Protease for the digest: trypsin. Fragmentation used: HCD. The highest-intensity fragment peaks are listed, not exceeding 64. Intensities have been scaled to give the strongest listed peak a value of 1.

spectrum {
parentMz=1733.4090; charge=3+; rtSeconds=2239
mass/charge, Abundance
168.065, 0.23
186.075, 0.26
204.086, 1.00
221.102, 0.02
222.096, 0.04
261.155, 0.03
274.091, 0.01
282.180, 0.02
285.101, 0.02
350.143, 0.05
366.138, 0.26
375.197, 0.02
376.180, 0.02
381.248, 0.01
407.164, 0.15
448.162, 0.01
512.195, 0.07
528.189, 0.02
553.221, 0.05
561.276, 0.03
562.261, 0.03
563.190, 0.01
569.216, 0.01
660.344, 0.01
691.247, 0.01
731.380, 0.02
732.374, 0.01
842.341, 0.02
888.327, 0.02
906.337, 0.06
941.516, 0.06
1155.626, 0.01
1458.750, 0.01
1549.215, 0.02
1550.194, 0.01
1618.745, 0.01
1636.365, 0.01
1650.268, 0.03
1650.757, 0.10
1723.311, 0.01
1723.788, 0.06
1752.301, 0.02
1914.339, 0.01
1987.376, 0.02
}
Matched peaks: no ion series assigned
Interpretation: not identified